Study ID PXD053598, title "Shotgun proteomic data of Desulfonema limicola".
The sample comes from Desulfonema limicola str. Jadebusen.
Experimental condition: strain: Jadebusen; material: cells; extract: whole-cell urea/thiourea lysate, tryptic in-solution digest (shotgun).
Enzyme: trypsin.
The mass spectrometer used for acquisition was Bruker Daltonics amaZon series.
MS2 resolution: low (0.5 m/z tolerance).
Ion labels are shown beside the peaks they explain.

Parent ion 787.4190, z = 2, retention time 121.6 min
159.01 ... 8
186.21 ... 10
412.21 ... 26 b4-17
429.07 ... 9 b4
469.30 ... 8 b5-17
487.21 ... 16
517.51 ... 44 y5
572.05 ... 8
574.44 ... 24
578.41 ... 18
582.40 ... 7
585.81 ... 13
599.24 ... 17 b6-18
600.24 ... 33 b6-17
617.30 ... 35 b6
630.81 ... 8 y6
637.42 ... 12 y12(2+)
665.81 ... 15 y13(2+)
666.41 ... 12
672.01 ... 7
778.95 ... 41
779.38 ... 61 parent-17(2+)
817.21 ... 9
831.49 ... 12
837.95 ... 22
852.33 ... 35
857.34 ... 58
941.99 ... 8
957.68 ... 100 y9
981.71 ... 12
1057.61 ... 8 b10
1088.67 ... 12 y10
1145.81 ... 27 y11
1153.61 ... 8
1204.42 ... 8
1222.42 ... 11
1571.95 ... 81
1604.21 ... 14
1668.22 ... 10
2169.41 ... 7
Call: WGGQGMPETISLAVK
Match confidence: very strong
Mods: none; Mass error: +16.8 ppm; Explained intensity: 47%; Cleavages seen: 7 of 14; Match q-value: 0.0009; Measured neutral mass: 1572.823 Da